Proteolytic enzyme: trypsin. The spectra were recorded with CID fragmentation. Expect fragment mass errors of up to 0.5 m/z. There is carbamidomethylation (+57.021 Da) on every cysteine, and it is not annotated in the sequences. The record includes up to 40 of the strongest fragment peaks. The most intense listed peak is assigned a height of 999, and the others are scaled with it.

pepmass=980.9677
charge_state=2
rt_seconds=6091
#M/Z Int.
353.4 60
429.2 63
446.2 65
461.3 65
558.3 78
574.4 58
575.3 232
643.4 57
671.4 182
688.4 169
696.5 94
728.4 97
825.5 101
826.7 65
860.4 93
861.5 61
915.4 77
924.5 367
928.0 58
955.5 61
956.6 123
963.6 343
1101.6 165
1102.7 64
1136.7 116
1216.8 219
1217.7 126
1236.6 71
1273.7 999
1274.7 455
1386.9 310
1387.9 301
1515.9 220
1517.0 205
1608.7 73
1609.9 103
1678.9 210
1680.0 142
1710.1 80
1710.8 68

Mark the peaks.
- y3, 353.4
- b4-NH3, 429.2
- b4, 446.2
- b5-NH3, 558.3
- b5, 575.3
- b6-NH3, 671.4
- b6, 688.4
- y6, 696.5
- b7-NH3, 728.4
- y7, 825.5
- y7+i, 826.7
- b8, 860.4
- b8+i, 861.5
- b9-H2O, 955.5
- b9-NH3, 956.6
- y9, 1101.6
- y9+i, 1102.7
- b10, 1136.7
- y10, 1216.8
- y10+i, 1217.7
- y11, 1273.7
- y11+i, 1274.7
- y12, 1386.9
- y12+i, 1387.9
- y13, 1515.9
- y13+i, 1517.0
- b14, 1608.7
- y14, 1678.9
- y14+i, 1680.0
- b15, 1710.1

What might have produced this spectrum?
1) NPAYEIGDIYEEDVTPK(+8), confident

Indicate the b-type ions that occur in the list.
b4, b5, b6, b8, b10, b14 and b15.

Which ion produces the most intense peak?
m/z 1273.7 is labelled y11, which refers to the last 11 residues (GDIYEEDVTPK), charge 1+.

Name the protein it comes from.
Transcription termination/antitermination protein NusA (nusA, A0A0H3K8E2), residues 85 to 101.